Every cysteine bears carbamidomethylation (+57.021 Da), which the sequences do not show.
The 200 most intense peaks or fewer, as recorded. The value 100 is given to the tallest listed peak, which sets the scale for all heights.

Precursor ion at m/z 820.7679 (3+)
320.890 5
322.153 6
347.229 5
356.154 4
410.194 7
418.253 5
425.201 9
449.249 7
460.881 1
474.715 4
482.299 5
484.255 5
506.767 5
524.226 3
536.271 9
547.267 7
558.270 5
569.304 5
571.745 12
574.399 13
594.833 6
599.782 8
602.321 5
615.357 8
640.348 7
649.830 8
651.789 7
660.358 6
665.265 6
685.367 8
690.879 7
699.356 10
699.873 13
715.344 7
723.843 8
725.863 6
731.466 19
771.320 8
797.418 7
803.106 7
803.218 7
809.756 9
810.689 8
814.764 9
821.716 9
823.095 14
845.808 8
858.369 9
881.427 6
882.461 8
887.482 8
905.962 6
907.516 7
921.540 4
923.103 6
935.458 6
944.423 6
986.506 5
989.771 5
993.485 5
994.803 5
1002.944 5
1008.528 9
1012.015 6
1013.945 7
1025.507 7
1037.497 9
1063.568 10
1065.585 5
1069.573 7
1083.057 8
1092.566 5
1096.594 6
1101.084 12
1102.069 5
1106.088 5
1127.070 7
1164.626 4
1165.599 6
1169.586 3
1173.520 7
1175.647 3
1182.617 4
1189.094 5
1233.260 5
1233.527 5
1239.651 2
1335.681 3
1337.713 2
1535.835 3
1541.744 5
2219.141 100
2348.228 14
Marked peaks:
  347.23 y3
  731.47 y7
  1063.57 y11
  1164.63 y12
  1335.68 y15
  1535.84 y17
  2219.14 y23
  506.77 b9++
  1182.62 b11
  1239.65 b12
  699.36 b14++
  1541.74 b16
  602.32 y13-H2O++
  1101.08 y23-H2O++
  1165.60 b11-NH3
  935.46 b20-H2O++
  814.76 precursor-H2O+++
Proposed sequence: LQGFQLTHSLGGGTGSGMGTLLISK
Conf.: 0.90
Chemical formula: C107H178N30O34S
Explained intensity: 29%
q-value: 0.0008
Precursor neutral mass: 2459.282 Da
Peptide ends: one end was not made by the enzyme

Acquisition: Taxon: Mus musculus. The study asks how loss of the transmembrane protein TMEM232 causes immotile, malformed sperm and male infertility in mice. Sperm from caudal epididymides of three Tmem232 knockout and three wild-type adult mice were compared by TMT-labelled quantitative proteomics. The sample: material: sperm from caudal epididymis; time: 8 weeks old; multiplexed genotypes: Tmem232 knockout and wild type. Protein cleavage by trypsin. Acquired on timsTOF Pro. Fragment m/z values are singly charged equivalents where a charge could be assigned, and as recorded otherwise.